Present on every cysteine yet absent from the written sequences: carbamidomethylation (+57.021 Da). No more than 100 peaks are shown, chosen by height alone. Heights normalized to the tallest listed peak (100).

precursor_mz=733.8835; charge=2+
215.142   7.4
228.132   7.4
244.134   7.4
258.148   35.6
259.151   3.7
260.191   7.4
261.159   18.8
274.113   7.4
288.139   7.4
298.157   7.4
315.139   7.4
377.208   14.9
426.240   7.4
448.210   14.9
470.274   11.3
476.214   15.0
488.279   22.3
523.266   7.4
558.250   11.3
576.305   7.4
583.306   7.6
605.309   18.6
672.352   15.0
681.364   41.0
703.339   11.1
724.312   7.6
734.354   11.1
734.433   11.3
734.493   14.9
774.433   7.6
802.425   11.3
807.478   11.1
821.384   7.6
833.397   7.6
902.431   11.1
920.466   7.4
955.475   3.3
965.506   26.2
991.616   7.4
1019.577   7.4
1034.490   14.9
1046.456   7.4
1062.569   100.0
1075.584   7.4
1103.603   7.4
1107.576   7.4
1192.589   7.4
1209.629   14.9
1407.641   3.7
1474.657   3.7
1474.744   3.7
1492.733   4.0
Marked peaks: 261.159 y2 +NK, 488.279 y4 +QV, 965.506 y8, 1062.569 y9 +P, 1209.629 y10 +F, 605.309 y10++, 258.148 b3 +SGI, 244.134 y2-NH3, 470.274 y4-H2O, 523.266 y9-NH3++, 1192.589 y10-NH3, 681.364 y12-H2O++, 476.214 internal PTNY, 703.339 internal PTNYVQ, 259.151 b3 iso1
Peptide candidates:
1) SGIFPTNYVQVNK: good, 90%
Modified residues: none; Molecular formula: C67H103N17O20; Monoisotopic mass: 1465.7565 Da; Precursor mass error: -2.8 ppm; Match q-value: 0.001; Precursor neutral mass: 1465.752 Da; Residues whose order the peaks leave open: S1-I3, T6-V9, Q10-V11, N12-K13

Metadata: The sample was obtained from Oncorhynchus mykiss. Posterior intestinal mucosa scraped, pooled from 3 fish, lysed in urea/thiourea/CHAPS buffer, FASP digestion with trypsin/Lys-C, iRT peptides spiked; microflow C18 LC on TripleTOF 5600+, information-dependent acquisition (Top-40) for library, SWATH for quantification. The sample: material: posterior intestinal mucosa; treatment: mock exposure (sterile tryptic soya broth); time: 3 days post exposure; extract: FASP tryptic digest. Proteolytic enzyme: trypsin. Measured on TripleTOF 5600.